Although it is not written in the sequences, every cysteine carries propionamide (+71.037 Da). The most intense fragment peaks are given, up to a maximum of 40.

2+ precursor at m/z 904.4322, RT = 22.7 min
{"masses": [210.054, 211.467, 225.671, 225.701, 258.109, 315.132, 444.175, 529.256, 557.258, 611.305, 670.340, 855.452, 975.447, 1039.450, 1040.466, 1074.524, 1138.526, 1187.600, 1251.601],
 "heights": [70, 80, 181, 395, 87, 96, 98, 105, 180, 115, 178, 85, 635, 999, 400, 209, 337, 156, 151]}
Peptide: GEQELLVPM[+15.9949]SSAYPDR (0.90)
Modifications: oxidation on M9
Calculated monoisotopic mass: 1806.8458 Da
Precursor mass error: +2.2 ppm
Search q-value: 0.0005
Precursor neutral mass: 1806.850 Da
Order not fixed by the main ion series: G1-Q3, P8-R16
Annotation:
1039.450	y_9
1138.526	y_10
1251.601	y_11
315.132	b_3
444.175	b_4
557.258	b_5
670.340	b_6
1074.524	y_10-CH4SO
1187.600	y_11-CH4SO
258.109	internal EQ

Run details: The enzyme used for digestion was trypsin. Instrument: Orbitrap Exploris 240 (fragmentation by HCD).